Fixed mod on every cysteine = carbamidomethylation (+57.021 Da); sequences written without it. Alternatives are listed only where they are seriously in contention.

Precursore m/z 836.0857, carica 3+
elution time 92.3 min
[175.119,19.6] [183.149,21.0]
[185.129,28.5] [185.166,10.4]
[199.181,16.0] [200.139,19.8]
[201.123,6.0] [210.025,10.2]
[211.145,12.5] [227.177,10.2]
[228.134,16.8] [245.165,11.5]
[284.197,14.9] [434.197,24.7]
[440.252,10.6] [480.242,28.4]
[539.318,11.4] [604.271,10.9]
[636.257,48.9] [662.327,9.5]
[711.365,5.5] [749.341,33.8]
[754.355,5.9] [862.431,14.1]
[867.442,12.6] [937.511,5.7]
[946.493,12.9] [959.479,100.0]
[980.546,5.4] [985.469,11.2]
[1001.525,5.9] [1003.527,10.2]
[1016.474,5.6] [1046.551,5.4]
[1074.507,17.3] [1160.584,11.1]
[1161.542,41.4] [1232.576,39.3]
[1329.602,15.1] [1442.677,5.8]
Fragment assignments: 175.119 y1 | 183.149 int PL-CO | 185.129 b2 | 199.181 int LI-CO | 200.139 int NI-CO | 201.123 int IS | 211.145 int PL | 227.177 int LI | 228.134 int NI | 284.197 b3 | 434.197 y4 | 440.252 b5-H2O | 480.242 y9++ | 539.318 b6-H2O | 636.257 y6 | 749.341 y7 | 862.431 y8 | 959.479 y9 | 1046.551 b10 | 1074.507 y10 | 1160.584 b11 | 1161.542 y11 | 1232.576 y12 | 1442.677 y14-NH3
Assignment: ALVSSVIDNFNIASDPLISDSGDR with an M+1 precursor
Conf.: 90%
Share of listed intensity explained: 79% | From protein: Collagen alpha-5(VI) chain (COL6A5, A8TX70) | Location: 1984-2007 | Protein's organism: Homo sapiens | Stretches of unproven order: A1-L2, S4-F10, S19-D20, S21-D23

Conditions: Biological source: Homo sapiens. Sample conditions: material: lung tissue; clinical group: lung adenocarcinoma tumor; method: nanoLC-MS/MS, Q Exactive Plus, data-dependent, label-free. Cleavage enzyme: trypsin. Fragmented by HCD.